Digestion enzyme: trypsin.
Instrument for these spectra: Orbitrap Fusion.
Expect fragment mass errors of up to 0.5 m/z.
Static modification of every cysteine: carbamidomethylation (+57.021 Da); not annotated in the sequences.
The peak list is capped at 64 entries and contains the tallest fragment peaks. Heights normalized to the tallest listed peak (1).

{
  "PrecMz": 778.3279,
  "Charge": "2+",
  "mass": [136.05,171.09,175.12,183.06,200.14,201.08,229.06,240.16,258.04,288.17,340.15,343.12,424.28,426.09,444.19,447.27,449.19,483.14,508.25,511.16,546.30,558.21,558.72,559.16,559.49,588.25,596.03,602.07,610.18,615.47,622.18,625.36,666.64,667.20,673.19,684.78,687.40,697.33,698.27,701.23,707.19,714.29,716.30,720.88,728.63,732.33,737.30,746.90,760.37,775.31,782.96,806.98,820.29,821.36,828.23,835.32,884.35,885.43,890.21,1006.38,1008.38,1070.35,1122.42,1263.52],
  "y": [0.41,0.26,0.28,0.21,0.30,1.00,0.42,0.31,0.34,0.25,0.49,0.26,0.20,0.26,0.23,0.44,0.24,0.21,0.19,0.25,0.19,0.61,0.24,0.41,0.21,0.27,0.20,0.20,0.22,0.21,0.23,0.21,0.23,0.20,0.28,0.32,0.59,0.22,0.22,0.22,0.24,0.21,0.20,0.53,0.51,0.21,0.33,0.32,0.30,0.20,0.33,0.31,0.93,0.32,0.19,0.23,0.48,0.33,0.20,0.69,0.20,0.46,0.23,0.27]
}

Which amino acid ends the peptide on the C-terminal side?
Arginine [R].

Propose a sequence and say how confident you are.
EVEQWFDNGM(ox)ER
ID confidence: 99%

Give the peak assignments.
y1 +R: 175.12
y4 +GM(ox)E: 508.25
y5 +N: 622.18
y6 +D: 737.30
y7 +F: 884.35
y8 +W: 1070.35
b2 +EV: 229.06
b3-H2O: 340.15
a2: 201.08
y7 iso1: 885.43

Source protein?
Uncharacterized protein (Tery_3476, Q10YV8), residues 340 to 351.